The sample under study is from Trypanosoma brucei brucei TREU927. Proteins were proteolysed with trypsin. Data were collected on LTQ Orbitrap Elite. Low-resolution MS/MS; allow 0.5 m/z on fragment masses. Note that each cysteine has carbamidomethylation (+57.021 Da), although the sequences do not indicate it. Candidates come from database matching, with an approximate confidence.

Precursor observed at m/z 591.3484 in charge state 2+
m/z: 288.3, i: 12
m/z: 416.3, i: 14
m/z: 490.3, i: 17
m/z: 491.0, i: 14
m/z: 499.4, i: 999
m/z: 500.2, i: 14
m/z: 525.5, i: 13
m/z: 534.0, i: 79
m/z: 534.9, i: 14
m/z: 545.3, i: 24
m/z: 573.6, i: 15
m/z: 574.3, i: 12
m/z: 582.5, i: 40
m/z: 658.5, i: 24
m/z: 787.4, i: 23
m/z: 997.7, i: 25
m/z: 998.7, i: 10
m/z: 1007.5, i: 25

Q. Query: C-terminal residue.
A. Arginine, R.

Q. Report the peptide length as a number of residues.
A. Number of residues: 10.

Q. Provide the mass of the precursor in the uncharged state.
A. (m/z − 1.00728) × 2 = 1180.682 Da.

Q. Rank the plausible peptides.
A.
#1 LAPLELEQLR (0.99)

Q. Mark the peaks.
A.
y2 288.3
y3 416.3
y8^2 499.4
y4 545.3
p-18^2 582.5
y5 658.5
y6 787.4
y8 997.7
y8 isotope 998.7
b9 1007.5